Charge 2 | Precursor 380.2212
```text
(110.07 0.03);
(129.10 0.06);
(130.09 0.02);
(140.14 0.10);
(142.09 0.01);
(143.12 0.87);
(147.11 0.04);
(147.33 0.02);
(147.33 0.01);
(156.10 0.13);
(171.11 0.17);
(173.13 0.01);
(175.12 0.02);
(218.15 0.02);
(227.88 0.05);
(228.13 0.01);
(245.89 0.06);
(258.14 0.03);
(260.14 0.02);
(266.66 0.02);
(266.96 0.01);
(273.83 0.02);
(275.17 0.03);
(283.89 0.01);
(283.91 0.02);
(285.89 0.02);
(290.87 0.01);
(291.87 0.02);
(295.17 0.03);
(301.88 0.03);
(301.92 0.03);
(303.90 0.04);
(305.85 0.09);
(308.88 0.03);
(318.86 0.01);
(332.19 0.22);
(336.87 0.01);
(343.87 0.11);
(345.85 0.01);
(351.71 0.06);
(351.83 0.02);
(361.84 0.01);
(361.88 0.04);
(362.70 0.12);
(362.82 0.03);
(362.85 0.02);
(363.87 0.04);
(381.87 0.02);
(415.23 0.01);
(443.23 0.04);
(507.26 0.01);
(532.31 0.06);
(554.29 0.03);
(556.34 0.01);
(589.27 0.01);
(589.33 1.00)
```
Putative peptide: GLGK(lac)GGAK
Estimated confidence: 0.75
Next best: nothing close
Fragment annotation:
129.10	y1-18
130.09	y1-17
143.12	a2
147.11	y1
171.11	b2
218.15	y2
228.13	b3
258.14	y3-17
266.66	y5^2+
275.17	y3
295.17	y6^2+
332.19	y4
351.71	y7^2+
532.31	y5
589.33	y6

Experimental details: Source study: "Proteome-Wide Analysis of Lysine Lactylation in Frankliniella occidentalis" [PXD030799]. This one is from Frankliniella sp. BIOUG14947-G11. Experimental condition: material: whole insect; extract: anti-lactyllysine immunoaffinity enrichment. The protein sample was treated with trypsin for digestion. The mass spectrometer used was Q Exactive HF, with HCD as the fragmentation method.